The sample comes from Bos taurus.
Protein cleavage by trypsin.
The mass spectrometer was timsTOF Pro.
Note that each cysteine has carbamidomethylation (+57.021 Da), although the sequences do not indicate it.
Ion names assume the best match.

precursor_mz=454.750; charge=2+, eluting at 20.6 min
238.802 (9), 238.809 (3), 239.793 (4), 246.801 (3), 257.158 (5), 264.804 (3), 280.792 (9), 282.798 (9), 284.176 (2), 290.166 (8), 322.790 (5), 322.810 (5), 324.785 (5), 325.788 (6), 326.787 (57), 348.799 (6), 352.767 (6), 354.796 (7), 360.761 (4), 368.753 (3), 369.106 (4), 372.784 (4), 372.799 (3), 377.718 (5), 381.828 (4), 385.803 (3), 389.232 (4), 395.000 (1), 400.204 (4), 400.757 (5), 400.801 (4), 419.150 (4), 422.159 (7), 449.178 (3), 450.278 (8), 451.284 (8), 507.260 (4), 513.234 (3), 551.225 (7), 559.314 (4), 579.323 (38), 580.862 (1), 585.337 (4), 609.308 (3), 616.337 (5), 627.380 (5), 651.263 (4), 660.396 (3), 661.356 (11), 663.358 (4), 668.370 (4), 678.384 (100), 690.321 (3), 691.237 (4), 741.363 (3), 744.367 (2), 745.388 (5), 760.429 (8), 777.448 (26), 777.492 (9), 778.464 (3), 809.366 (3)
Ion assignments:
y(3)+: 450.278
y(4)+: 579.323
y(4)++: 290.166
y(5)+: 678.384
y(6)+: 777.448
y(6)++: 389.232
y(5)-NH3+: 661.356
y(6)-NH3+: 760.429
Sequence: MVVEFKR (0.95)
Share of listed intensity explained: 41% | Source protein: Zona pellucida sperm-binding protein 2 (ZP2, Q9BH10) | Organism: Bos taurus | Neutral mass: 907.485 Da | Order not fixed by the main ion series: F5-R7